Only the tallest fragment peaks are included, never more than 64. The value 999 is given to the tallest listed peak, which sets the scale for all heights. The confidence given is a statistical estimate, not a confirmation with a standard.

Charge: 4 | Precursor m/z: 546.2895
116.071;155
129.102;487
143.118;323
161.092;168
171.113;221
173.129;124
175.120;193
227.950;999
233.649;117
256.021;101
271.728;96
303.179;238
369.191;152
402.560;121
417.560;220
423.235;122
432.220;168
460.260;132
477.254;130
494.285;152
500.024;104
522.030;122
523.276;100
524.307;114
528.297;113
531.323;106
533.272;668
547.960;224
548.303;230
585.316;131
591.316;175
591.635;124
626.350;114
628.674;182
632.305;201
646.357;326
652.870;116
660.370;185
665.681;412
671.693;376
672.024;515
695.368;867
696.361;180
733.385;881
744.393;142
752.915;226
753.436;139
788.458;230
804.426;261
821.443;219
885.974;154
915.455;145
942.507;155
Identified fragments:
m/z 175.120: y1 +R
m/z 303.179: y2 +Q
m/z 432.220: y3 +E
m/z 533.272: y4 +T
m/z 646.357: y5 +L
m/z 733.385: y6 +S
m/z 804.426: y7 +A
m/z 494.285: b4
m/z 369.191: b6++ +EN
m/z 417.560: b11+++
m/z 915.455: y8-NH3
m/z 477.254: b4-NH3
Proposed peptides:
* LRSHENKSVAQQASLTEQR | 99%
Chemical formula: C89H152N32O32
Calculated mass: 2181.1250 Da
Error: +1.8 ppm
Matched intensity: 28%
Bond coverage: 10 of 18
Residues whose order the peaks leave open: L1-H4, E5-N6, K7-Q11

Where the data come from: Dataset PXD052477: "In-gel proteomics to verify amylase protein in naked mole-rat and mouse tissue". Species listed for the study: Mus musculus and Heterocephalus glaber. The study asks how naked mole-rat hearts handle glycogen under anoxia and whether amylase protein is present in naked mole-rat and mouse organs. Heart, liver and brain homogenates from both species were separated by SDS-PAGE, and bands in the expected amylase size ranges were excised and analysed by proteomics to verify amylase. Experimental condition: extract: in-gel tryptic digest. Digest: trypsin. Recorded with HCD fragmentation (instrument: Orbitrap Exploris 480).